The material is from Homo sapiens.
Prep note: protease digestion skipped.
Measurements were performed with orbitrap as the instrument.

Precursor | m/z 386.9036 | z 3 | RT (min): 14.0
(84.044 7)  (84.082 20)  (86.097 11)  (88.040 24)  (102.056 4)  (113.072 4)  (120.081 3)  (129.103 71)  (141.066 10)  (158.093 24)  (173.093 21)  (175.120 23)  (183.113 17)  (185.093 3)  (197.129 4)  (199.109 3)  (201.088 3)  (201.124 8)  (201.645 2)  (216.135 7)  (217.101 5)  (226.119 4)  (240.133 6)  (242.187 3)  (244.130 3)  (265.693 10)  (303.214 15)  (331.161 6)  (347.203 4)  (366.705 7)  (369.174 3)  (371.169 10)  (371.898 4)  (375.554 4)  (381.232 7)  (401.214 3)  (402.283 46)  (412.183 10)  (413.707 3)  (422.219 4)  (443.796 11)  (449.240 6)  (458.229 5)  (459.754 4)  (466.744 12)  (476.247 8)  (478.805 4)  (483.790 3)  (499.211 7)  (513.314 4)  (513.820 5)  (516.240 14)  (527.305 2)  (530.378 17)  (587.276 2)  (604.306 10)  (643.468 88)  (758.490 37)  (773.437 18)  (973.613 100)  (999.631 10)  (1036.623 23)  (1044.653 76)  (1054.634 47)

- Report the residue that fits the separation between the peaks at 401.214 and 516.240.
  Observed difference: 115.026. Matching residue: aspartate (D). Residue mass: 115.027.

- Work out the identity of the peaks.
  imm(K-NH3)	84.082
imm(L/I)	86.097
imm(D)	88.040
a_2	158.093
y_1	175.120
y_3++	201.645
int. SK	216.135
int. LK	242.187
int. KD	244.130
y_4++	265.693
y_2	303.214
int. SKD	331.161
precursor-NH3+++	381.232
b_4	401.214
y_3	402.283
y_7++	443.796
b_9-H2O++	483.790
b_5-NH3	499.211
y_9-H2O++	513.820
b_5	516.240
y_4	530.378
y_5	643.468
y_6	758.490
y_8	973.613
y_9	1044.653

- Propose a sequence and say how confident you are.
  NASKDLKVKR, 0.99